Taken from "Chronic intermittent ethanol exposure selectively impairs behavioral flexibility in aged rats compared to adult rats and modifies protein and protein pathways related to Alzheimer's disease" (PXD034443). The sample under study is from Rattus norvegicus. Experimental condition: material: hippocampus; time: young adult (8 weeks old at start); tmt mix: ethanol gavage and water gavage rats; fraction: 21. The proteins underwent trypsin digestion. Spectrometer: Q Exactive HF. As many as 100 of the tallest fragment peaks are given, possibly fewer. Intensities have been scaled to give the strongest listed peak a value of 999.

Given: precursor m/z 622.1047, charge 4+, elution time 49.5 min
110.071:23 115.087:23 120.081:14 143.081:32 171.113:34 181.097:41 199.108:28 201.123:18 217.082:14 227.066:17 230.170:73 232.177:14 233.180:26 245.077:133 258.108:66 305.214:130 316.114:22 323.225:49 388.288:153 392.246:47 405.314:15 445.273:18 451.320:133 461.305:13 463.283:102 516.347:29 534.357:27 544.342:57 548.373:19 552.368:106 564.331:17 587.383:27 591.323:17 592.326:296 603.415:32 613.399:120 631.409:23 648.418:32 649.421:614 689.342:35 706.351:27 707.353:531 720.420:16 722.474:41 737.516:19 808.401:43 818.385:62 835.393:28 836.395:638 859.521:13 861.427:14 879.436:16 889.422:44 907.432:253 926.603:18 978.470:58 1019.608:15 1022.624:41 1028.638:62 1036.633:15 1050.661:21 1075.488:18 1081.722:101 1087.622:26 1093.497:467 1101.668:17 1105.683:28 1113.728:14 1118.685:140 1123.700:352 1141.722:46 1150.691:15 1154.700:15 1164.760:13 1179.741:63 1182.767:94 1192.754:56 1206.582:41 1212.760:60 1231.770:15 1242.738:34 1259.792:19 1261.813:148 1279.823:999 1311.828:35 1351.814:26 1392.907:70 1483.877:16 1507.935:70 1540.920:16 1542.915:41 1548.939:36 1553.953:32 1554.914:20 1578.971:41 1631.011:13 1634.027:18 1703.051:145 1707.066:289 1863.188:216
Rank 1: (tmtpro)-SAEDEAADLPTK(tmtpro)PTK(tmtpro)
Estimated confidence: very strong
Modified residues: a TMTpro tag on the N-terminus, a TMTpro tag on K12 and a TMTpro tag on K15 | Calculated monoisotopic mass: 2484.3893 Da | Share of listed intensity explained: 66% | Cleavages seen: 14 of 14 | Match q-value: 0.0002 | Observed mass: 2484.390 Da | Order taken from the database: none
Matched peaks:
115.087 → internal AA-28
143.081 → internal AA
171.113 → internal PT-28
181.097 → internal PT-18
199.108 → internal PT
217.082 → internal ED-28
227.066 → internal ED-18
245.077 → internal ED
258.108 → internal AAD
305.214 → intact tag
316.114 → internal AED
392.246 → b1
445.273 → b2-18
451.320 → y1
463.283 → b2
534.357 → y2-18
552.368 → y2
564.331 → a3
592.326 → b3
631.409 → y3-18
649.421 → y3
689.342 → b4-18
707.353 → b4
808.401 → a5
818.385 → b5-18
836.395 → b5
879.436 → a6
889.422 → b6-18
907.432 → b6
978.470 → b7
1075.488 → b8-18
1081.722 → y4
1093.497 → b8
1164.760 → y5-18
1182.767 → y5
1206.582 → b9
1261.813 → y6-18
1279.823 → y6
1392.907 → y7
1507.935 → y8
1578.971 → y9